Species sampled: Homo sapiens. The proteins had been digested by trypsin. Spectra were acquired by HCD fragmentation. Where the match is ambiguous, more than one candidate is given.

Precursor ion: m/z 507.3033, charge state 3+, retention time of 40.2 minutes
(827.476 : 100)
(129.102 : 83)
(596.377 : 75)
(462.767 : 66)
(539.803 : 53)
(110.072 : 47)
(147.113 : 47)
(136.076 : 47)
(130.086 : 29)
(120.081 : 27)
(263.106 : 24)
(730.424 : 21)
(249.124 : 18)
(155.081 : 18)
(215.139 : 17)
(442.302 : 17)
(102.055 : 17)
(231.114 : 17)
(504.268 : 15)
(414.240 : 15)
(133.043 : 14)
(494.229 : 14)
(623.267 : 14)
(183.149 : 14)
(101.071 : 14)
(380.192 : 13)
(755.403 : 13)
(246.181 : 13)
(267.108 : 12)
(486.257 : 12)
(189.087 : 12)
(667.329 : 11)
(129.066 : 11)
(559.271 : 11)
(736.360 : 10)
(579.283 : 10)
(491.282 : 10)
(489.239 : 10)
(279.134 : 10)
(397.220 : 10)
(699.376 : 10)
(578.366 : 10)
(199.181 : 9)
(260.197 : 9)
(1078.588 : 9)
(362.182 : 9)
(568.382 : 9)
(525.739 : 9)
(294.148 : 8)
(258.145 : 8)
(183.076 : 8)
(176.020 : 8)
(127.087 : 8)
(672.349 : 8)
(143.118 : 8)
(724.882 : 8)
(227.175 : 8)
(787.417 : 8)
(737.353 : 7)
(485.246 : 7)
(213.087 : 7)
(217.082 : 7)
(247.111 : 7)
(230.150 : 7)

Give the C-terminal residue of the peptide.
Lysine [K].

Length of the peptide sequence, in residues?
Residues: 15.

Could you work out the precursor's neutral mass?
1518.888 Da, i.e. (m/z − 1.00728) × 3.

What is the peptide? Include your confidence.
KTLVPGPPGSSRPVK, near certain

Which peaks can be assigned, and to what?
[(827.476, "y8"), (129.102, "y1-18"), (596.377, "b6"), (462.767, "y9^2"), (539.803, "y11^2"), (147.113, "y1"), (130.086, "y1-17"), (730.424, "y7"), (442.302, "b4"), (414.240, "y8^2"), (246.181, "y2"), (491.282, "y10^2"), (578.366, "b6-18"), (568.382, "a6"), (485.246, "int(PGSSR)"), (230.150, "b2")]

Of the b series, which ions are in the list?
b2, b4 and b6.

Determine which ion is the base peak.
The m/z 827.476 peak is y8, meaning the last 8 residues (PGSSRPVK), charge 1+.

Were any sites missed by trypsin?
Missed sites: 1, after K1.

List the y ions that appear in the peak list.
y1, y2, y7, y8, y9, y10 and y11.